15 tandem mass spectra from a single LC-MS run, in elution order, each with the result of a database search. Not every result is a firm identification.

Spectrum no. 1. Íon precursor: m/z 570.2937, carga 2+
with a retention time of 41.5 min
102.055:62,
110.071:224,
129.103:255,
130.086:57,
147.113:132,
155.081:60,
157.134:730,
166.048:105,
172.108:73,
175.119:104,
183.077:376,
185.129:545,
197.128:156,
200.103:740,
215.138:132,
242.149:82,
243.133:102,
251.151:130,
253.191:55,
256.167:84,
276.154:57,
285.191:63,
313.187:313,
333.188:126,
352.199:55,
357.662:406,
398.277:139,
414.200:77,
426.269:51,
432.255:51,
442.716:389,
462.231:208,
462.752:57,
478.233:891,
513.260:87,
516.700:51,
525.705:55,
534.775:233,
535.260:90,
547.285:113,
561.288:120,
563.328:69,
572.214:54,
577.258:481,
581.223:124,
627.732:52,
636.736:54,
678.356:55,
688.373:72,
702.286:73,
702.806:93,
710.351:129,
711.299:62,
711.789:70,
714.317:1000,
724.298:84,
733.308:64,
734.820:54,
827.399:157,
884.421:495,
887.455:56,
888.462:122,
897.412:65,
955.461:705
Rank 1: ALAGLHDETGR
Probability correct: 0.99
Peak labels:
- 102.055: immonium E
- 110.071: immonium H
- 157.134: a2+
- 175.119: y1+
- 185.129: b2+
- 242.149: LAG internal
- 251.151: LH internal
- 256.167: b3+
- 285.191: a4+
- 313.187: b4+
- 333.188: y3+
- 357.662: y6++
- 398.277: a5+
- 414.200: y7++
- 426.269: b5+
- 442.716: y8++
- 462.231: y4+
- 478.233: y9++
- 534.775: y10++
- 561.288: p-H2O++
- 563.328: b6+
- 577.258: y5+
- 678.356: b7+
- 714.317: y6+
- 827.399: y7+
- 884.421: y8+
- 955.461: y9+

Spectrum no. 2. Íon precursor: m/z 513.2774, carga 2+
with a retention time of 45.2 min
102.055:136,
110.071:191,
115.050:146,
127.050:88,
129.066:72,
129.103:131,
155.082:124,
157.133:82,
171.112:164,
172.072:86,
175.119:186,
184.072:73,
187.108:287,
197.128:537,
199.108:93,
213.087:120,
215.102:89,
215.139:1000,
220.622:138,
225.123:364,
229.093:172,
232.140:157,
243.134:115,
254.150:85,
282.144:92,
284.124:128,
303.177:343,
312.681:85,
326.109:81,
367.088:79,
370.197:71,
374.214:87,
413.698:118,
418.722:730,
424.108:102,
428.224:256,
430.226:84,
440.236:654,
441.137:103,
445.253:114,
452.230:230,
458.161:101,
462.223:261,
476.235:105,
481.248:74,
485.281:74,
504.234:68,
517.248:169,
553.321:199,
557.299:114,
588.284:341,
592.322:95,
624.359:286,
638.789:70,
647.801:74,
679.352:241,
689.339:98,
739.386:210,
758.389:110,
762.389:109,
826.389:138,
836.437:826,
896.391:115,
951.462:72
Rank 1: IGPGIAGGNNR
Probability correct: 0.90
Peak labels:
- 171.112: b2+
- 175.119: y1+
- 428.224: y9++
- 517.248: y5+
- 588.284: y6+
- 758.389: y8+
Further peaks fit a co-eluting peptide: TPM[+15.9949]SFAGAAR, 2+, precursor 512.75. Ions: b2+ 199.108, y4+ 374.214, y5+ 445.253, y6+ 592.322, y7+ 679.352, y8+ 826.389

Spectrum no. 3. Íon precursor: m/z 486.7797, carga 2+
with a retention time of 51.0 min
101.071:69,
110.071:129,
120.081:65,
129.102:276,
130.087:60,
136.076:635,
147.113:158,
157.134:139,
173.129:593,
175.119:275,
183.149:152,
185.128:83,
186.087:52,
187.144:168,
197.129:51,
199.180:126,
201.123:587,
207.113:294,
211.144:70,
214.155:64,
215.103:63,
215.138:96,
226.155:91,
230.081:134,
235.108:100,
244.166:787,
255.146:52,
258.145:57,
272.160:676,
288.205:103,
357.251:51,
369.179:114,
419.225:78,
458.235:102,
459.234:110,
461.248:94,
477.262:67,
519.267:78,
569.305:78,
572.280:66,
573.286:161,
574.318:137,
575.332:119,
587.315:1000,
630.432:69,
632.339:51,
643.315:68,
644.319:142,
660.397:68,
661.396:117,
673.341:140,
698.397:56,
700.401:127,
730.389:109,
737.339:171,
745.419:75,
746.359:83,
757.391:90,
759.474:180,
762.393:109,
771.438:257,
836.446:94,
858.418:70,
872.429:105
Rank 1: QVLESQIR
Probability correct: 0.75
Could also be: SLALGAPSAGK picked at isotope +1 (confidence 0.10); none of these (confidence 0.15)
Peak labels under the best match:
- 101.071: a1+
- 175.119: y1+
- 288.205: y2+
- 632.339: y5+
- 745.419: y6+

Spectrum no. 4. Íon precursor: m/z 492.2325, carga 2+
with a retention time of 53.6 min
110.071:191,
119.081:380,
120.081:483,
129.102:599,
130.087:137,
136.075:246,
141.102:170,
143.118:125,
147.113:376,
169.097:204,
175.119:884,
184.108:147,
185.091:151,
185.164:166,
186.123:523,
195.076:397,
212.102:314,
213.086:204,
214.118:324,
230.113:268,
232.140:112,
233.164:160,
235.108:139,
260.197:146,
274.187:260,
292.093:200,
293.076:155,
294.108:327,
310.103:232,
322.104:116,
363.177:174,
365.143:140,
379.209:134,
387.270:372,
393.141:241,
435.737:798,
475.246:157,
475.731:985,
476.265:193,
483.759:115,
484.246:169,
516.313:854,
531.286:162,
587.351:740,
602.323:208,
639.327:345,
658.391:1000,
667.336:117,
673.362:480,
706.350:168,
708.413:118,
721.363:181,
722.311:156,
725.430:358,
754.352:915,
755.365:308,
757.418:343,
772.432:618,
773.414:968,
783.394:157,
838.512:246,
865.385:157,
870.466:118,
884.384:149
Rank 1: TQDYIMGR
Probability correct: 0.99
Peak labels:
- 136.075: immonium Y
- 175.119: y1+
- 212.102: b2-H2O+
- 213.086: b2-NH3+
- 230.113: b2+
- 232.140: y2+
- 363.177: y3+
- 476.265: y4+
- 639.327: y5+
- 754.352: y6+
- 865.385: y7-NH3+
Further peaks fit a co-eluting peptide: NPDAAELVR, 2+, precursor 492.76. Ions: y2+ 274.187, y3+ 387.270, y4+ 516.313, y5+ 587.351, y6+ 658.391, y7+ 773.414, y8+ 870.466

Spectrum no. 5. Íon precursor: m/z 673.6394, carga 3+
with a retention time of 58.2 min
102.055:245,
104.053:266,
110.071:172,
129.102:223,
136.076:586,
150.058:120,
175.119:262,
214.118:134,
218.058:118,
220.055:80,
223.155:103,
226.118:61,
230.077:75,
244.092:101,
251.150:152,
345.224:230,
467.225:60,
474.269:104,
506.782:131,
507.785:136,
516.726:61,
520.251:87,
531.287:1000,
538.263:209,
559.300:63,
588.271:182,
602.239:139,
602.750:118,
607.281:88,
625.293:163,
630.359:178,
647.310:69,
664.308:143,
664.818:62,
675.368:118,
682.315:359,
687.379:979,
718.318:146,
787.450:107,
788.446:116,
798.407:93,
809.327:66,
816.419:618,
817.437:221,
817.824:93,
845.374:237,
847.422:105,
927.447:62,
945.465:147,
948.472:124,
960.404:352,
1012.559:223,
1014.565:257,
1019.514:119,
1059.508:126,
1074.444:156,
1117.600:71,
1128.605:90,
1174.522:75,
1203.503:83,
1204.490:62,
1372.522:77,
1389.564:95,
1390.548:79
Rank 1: HIDTASGYDNEEGVGEGIR
Probability correct: 0.99
Peak labels:
- 102.055: immonium E
- 110.071: immonium H
- 136.076: immonium Y
- 175.119: y1+
- 214.118: GVG internal
- 223.155: a2+
- 230.077: DN internal
- 244.092: NE internal
- 251.150: b2+
- 345.224: y3+
- 467.225: b4+
- 474.269: y4+
- 520.251: b5-H2O+
- 531.287: y5+
- 538.263: b5+
- 602.239: b11++
- 607.281: b6-H2O+
- 625.293: b6+
- 630.359: y6+
- 664.308: b7-H2O+
- 682.315: b7+
- 687.379: y7+
- 798.407: y8-H2O+
- 816.419: y8+
- 845.374: b8+
- 927.447: y9-H2O+
- 945.465: y9+
- 960.404: b9+
- 1059.508: y10+
- 1074.444: b10+
- 1174.522: y11+
- 1203.503: b11+
- 1372.522: b13-NH3+
- 1389.564: b13+

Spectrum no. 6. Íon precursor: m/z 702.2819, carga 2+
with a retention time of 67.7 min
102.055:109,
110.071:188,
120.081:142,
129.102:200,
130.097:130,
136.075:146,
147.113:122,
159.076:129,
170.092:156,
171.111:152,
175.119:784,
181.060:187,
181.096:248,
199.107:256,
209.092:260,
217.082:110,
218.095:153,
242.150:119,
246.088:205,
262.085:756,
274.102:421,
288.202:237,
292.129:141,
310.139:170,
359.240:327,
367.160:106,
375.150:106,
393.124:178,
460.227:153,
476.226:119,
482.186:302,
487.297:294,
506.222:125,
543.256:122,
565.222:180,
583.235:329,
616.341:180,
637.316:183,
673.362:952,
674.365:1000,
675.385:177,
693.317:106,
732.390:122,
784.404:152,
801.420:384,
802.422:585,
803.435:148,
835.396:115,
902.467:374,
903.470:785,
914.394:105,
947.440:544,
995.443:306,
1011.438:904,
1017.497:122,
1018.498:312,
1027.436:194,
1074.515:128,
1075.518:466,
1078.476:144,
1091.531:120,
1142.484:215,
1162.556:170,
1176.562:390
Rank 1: NM[+15.9949]MPSGM[+15.9949]YPGMR
Probability correct: 0.65
Could also be: NM[+15.9949]MPSGMYPGM[+15.9949]R (confidence 0.20); none of these (confidence 0.15)
Peak labels under the best match:
- 136.075: immonium Y
- 175.119: y1+
- 262.085: b2+
- 393.124: b3+
- 460.227: y4+
- 506.222: y9++
- 914.394: y8+
- 947.440: y9-CH4SO+
- 1011.438: y9+
- 1078.476: y10-CH4SO+
- 1142.484: y10+

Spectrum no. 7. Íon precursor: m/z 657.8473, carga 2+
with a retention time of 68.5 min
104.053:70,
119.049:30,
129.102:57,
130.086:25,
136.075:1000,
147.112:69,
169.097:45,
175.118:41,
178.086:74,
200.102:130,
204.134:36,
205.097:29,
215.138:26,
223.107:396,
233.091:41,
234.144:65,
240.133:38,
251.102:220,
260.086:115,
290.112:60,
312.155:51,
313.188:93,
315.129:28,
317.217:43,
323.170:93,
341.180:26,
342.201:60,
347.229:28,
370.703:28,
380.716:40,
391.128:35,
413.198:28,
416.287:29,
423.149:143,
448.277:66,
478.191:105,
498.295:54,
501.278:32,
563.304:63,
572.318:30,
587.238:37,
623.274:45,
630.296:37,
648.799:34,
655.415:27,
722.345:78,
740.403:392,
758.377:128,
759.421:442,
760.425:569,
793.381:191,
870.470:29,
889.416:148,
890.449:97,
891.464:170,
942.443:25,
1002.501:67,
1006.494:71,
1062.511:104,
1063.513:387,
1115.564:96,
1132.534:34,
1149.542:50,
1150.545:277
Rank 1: AQLLMGAESPAAR
Probability correct: 0.90
Peak labels:
- 104.053: immonium M
- 175.118: y1+
- 200.102: b2+
- 313.188: b3+
- 501.278: y5+
- 758.377: y8+
- 889.416: y9+
- 1002.501: y10+
Further peaks fit a co-eluting peptide: YSGDMPVDTLSK, 2+, precursor 656.81. Ions: y1+ 147.112, y2+ 234.144, b2+ 251.102, y3+ 347.229, b4+ 423.149, y4+ 448.277, y5+ 563.304, y7+ 759.421, y10+ 1062.511, y11+ 1149.542

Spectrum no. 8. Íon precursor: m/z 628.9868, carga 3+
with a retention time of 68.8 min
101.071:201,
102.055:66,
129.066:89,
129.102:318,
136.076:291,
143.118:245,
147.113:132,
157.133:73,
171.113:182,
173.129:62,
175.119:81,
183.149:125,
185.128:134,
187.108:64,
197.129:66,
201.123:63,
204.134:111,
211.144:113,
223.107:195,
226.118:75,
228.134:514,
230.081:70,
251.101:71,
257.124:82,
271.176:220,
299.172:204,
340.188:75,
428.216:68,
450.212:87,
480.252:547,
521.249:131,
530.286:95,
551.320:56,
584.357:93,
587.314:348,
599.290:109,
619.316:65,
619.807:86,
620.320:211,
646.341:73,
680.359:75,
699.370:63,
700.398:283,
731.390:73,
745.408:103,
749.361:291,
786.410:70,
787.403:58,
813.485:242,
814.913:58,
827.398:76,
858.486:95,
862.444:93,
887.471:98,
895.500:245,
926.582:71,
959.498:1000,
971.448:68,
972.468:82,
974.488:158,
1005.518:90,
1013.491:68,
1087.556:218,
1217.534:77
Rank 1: AGQAVLKDGDSYEYAIGK
Probability correct: 0.90
Peak labels:
- 101.071: a2+
- 102.055: immonium E
- 129.066: b2+
- 129.102: y1-H2O+
- 136.076: immonium Y
- 147.113: y1+
- 187.108: y2-NH3+
- 204.134: y2+
- 257.124: b3+
- 551.320: y5+
- 680.359: y6+
- 814.913: y15++
- 1217.534: y11+
Further peaks fit a co-eluting peptide: AVGAPIEVAGM[+15.9949]AR, 2+, precursor 629.34. Ions: b2+ 171.113, y1+ 175.119, b3+ 228.134, b4+ 299.172, y4+ 450.212, y5+ 521.249, y6+ 620.320, y7+ 749.361, y8+ 862.444, y9+ 959.498, y11+ 1087.556

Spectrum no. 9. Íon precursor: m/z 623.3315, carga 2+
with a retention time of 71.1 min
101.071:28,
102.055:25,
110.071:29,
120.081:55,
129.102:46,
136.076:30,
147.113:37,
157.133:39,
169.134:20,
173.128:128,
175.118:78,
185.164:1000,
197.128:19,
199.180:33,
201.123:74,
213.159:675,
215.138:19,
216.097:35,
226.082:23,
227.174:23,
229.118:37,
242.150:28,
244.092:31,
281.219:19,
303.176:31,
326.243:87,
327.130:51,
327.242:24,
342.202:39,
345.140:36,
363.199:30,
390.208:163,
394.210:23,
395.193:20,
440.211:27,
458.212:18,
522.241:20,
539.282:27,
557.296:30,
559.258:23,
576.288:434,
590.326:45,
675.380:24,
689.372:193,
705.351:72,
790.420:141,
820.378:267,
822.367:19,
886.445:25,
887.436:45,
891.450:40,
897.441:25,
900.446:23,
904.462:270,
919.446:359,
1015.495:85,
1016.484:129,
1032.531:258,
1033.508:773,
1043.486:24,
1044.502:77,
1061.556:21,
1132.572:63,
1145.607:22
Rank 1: LVENTIWSQR
Probability correct: 0.99
Peak labels:
- 101.071: immonium Q
- 102.055: immonium E
- 175.118: y1+
- 185.164: a2+
- 197.128: TI-H2O internal
- 201.123: VE-CO internal
- 213.159: b2+
- 215.138: TI internal
- 216.097: NT internal
- 226.082: EN-H2O internal
- 229.118: VE internal
- 244.092: EN internal
- 303.176: y2+
- 327.130: ENT-H2O internal
- 342.202: b3+
- 345.140: ENT internal
- 390.208: y3+
- 539.282: b5-H2O+
- 557.296: b5+
- 559.258: y4-NH3+
- 576.288: y4+
- 689.372: y5+
- 790.420: y6+
- 886.445: y7-H2O+
- 887.436: y7-NH3+
- 904.462: y7+
- 1015.495: y8-H2O+
- 1016.484: y8-NH3+
- 1033.508: y8+
- 1132.572: y9+
Further peaks fit a co-eluting peptide: VLIVDDQVTSR, 2+, precursor 622.85. Ions: b3+ 326.243, y3+ 363.199, y5+ 590.326, y6+ 705.351, y7+ 820.378, y8+ 919.446, y9+ 1032.531, y10+ 1145.607

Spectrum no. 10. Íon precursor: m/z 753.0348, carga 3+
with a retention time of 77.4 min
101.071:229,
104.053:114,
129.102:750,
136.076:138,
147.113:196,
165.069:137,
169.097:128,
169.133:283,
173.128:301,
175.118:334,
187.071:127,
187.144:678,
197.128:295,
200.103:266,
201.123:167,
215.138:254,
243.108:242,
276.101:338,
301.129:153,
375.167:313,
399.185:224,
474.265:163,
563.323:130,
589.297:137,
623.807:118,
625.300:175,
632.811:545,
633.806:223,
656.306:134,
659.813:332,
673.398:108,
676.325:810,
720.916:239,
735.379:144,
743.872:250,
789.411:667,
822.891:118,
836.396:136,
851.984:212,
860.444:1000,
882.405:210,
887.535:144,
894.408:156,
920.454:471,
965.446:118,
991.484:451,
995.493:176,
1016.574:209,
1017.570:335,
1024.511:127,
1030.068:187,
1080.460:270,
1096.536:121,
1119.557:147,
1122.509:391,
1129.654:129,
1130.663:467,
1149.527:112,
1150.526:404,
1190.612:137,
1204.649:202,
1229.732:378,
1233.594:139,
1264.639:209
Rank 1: QAADLHSSTINQMAISDVAER
Probability correct: 0.99
Peak labels:
- 101.071: a1+
- 104.053: immonium M
- 175.118: y1+
- 200.103: b2+
- 474.265: y4+
- 589.297: y5+
- 625.300: b12-NH3++
- 633.806: b12++
- 676.325: y6+
- 789.411: y7+
- 860.444: y8+
- 894.408: b9-NH3+
- 991.484: y9+
- 1024.511: b10+
- 1119.557: y10+
- 1233.594: y11+

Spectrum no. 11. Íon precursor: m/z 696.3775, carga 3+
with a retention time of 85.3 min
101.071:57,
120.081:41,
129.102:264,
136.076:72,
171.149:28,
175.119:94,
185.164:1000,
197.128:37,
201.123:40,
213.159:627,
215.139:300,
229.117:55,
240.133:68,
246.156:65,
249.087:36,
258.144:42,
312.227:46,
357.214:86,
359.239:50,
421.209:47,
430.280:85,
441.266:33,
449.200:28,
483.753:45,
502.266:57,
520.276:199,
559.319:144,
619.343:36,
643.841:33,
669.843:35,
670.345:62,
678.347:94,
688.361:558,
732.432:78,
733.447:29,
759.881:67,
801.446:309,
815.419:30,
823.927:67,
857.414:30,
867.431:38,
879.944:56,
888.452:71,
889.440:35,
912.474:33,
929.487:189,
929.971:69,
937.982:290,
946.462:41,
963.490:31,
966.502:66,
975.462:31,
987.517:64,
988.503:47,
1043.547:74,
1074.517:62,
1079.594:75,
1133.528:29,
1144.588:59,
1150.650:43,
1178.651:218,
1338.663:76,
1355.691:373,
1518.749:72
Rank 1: IVVEKYPNTNQIEEALAR
Probability correct: 0.99
Peak labels:
- 101.071: immonium Q
- 136.076: immonium Y
- 175.119: y1+
- 185.164: a2+
- 201.123: VE-CO internal
- 213.159: b2+
- 229.117: VE internal
- 240.133: EK-H2O internal
- 246.156: y2+
- 258.144: EK internal
- 312.227: b3+
- 357.214: VEK internal
- 359.239: y3+
- 421.209: EKY internal
- 430.280: y4+
- 441.266: b4+
- 520.276: VEKY internal
- 559.319: y5+
- 643.841: b11++
- 670.345: y6-H2O+
- 678.347: y12++
- 688.361: y6+
- 732.432: b6+
- 759.881: y13++
- 801.446: y7+
- 815.419: y14-NH3++
- 823.927: y14++
- 879.944: y15-NH3++
- 888.452: y15++
- 912.474: y8-NH3+
- 937.982: y16++
- 987.517: y17++
- 1043.547: y9+
- 1144.588: y10+
- 1338.663: y12-NH3+
- 1355.691: y12+
- 1518.749: y13+

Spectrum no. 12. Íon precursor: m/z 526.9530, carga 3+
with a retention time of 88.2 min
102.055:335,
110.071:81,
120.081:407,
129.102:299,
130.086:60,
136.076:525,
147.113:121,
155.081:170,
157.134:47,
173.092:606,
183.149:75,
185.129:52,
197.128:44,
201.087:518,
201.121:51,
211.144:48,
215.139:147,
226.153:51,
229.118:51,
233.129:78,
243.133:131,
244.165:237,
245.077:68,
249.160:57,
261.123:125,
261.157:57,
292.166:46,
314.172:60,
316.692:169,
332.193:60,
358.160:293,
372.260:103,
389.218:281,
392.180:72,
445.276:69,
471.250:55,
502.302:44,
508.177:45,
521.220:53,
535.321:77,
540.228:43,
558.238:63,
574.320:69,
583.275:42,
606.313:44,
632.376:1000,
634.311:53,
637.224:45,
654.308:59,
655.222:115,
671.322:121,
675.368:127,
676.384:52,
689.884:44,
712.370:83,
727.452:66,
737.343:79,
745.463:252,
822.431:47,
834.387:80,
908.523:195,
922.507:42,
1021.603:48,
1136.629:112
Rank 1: AELEDLYLPYKPK
Probability correct: 0.99
Peak labels:
- 102.055: immonium E
- 129.102: y1-H2O+
- 130.086: y1-NH3+
- 136.076: immonium Y
- 147.113: y1+
- 173.092: a2+
- 183.149: LP-CO internal
- 201.087: b2+
- 201.121: DL-CO internal
- 211.144: LP internal
- 215.139: EL-CO internal
- 226.153: y2-H2O+
- 229.118: DL internal
- 233.129: PY-CO internal
- 243.133: EL internal
- 244.165: y2+
- 245.077: ED internal
- 261.123: PY internal
- 292.166: YK internal
- 314.172: b3+
- 316.692: y5++
- 358.160: LED internal
- 372.260: y3+
- 389.218: PYK internal
- 392.180: DLY internal
- 502.302: LPYK internal
- 521.220: EDLY internal
- 535.321: y4+
- 540.228: b5-H2O+
- 558.238: b5+
- 632.376: y5+
- 671.322: b6+
- 689.884: y11++
- 745.463: y6+
- 834.387: b7+
- 908.523: y7+
- 1021.603: y8+
- 1136.629: y9+

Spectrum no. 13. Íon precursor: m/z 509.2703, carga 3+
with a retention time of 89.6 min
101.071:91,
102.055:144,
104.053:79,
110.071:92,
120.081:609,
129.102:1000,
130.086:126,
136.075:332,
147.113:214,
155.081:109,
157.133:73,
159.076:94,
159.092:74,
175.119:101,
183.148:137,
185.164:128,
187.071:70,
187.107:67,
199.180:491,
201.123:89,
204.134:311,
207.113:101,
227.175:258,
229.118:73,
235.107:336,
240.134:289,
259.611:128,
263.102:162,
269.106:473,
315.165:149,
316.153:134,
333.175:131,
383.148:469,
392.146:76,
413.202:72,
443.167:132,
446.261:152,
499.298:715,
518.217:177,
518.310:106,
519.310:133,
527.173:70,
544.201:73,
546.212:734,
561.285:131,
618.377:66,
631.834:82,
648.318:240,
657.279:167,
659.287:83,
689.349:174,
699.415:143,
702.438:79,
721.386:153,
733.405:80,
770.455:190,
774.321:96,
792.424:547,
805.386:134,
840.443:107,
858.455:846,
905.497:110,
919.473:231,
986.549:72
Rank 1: QNDADLVASIPQVR
Probability correct: 0.90
Peak labels:
- 101.071: a1+
- 175.119: y1+
- 499.298: y4+
- 527.173: b5-NH3+
- 544.201: b5+
- 657.279: b6+
- 699.415: y6+
- 770.455: y7+
Further peaks fit a co-eluting peptide: MHNYLDFEKPISDLEGK, 4+, precursor 509.75. Ions: y1+ 147.113, y2+ 204.134, b2+ 269.106, y3+ 333.175, b3+ 383.148, y4+ 446.261, b4+ 546.212, y5+ 561.285, y6+ 648.318, b6+ 774.321, y8+ 858.455, y9+ 986.549

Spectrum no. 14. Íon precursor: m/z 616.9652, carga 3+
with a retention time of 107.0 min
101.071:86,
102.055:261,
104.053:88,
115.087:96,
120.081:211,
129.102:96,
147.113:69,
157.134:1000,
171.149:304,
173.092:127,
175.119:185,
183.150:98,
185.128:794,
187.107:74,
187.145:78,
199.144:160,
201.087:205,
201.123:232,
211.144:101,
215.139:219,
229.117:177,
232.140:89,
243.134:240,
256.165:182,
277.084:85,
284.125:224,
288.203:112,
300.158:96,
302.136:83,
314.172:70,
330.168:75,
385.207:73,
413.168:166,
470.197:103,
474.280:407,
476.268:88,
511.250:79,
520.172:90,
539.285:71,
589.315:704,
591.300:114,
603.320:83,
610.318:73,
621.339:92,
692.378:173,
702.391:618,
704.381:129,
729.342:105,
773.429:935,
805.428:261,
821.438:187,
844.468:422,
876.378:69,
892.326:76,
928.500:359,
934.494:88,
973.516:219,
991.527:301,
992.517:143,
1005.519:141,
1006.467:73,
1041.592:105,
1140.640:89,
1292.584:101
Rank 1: ALAETAGDM[+15.9949]EAAIDWLR
Probability correct: 0.95
Peak labels:
- 102.055: immonium E
- 104.053: immonium M
- 157.134: a2+
- 173.092: TA internal
- 175.119: y1+
- 185.128: b2+
- 201.087: AE internal
- 201.123: ID-CO internal
- 229.117: ID internal
- 256.165: b3+
- 277.084: M[+15.9949]E internal
- 284.125: AET-H2O internal
- 288.203: y2+
- 300.158: AID internal
- 302.136: AET internal
- 314.172: LAE internal
- 385.207: b4+
- 474.280: y3+
- 539.285: b6-H2O+
- 589.315: y4+
- 702.391: y5+
- 729.342: b8+
- 773.429: y6+
- 844.468: y7+
- 876.378: b9+
- 973.516: y8+
- 1292.584: y11+

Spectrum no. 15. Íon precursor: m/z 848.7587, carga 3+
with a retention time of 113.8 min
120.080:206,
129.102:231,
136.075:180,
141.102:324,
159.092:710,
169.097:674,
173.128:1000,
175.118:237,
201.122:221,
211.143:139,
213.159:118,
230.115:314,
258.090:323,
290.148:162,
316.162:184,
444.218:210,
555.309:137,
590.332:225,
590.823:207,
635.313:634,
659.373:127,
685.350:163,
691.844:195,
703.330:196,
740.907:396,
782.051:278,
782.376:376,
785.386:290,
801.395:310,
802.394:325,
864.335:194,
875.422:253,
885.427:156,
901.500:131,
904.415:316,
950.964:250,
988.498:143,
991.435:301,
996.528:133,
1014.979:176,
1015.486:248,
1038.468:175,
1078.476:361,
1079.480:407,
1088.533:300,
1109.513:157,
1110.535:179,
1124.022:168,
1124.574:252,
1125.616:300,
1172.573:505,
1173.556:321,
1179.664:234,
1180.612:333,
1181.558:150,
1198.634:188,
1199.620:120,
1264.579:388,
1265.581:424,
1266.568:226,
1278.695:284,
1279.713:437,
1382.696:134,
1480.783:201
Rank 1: SIPAFQMC[+57.0215]EPGPEKAEIEEILR
Probability correct: 0.90
Peak labels:
- 120.080: immonium F
- 173.128: a2+
- 175.118: y1+
- 201.122: b2+
- 316.162: PAF internal
- 659.373: y5+
- 740.907: y13++
- 782.051: y20+++
- 885.427: y15++
- 901.500: y7+
- 950.964: y16++
- 1014.979: y17++
- 1015.486: y17++ iso1
- 1088.533: y18++
- 1124.022: y19++
- 1172.573: y20++
- 1480.783: y13+

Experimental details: Proteins were subjected to digestion with trypsin. The fragmentation method was HCD, and the measurements were made on Orbitrap Exploris 480.